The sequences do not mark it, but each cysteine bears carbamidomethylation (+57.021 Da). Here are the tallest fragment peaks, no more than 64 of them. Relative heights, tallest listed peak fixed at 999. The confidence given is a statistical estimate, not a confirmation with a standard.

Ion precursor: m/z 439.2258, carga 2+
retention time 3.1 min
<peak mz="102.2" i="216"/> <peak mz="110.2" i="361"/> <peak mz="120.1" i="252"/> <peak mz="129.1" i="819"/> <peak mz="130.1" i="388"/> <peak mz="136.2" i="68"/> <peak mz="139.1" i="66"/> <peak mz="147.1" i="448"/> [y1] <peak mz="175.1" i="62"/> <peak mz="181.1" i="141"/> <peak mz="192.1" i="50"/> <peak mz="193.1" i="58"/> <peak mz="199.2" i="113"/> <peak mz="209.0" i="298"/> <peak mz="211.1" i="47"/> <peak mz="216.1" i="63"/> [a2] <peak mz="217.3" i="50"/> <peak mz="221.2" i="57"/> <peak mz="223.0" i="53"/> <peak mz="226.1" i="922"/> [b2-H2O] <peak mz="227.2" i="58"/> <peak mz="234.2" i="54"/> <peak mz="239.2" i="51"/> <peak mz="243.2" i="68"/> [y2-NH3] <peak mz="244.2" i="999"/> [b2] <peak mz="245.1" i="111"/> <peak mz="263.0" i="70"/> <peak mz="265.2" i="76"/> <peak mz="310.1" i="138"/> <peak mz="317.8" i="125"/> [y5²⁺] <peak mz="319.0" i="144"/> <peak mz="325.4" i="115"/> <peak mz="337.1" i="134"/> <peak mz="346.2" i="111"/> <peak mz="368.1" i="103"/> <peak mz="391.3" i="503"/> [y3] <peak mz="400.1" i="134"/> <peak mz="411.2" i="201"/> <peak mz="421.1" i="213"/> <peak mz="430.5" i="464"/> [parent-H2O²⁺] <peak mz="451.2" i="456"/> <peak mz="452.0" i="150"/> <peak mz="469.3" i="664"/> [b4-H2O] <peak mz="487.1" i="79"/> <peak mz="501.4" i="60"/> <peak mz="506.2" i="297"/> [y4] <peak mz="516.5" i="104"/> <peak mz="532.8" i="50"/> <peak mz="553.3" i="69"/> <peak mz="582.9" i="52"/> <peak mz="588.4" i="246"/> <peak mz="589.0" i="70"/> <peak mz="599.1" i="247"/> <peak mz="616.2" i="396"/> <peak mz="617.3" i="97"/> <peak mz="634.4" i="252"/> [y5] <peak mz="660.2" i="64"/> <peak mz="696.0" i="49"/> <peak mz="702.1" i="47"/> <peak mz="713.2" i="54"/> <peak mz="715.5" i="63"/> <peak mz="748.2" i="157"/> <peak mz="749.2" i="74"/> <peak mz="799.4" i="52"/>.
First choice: KDQDMLK 75%; or ENKDFPK 15%
More than one peptide fits the precursor and some of the fragments.

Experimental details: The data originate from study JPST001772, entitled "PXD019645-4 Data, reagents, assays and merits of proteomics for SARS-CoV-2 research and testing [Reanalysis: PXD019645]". Cleavage enzyme: trypsin. Acquisition was done on Orbitrap Fusion Lumos. Fragment tolerance: 0.5 m/z.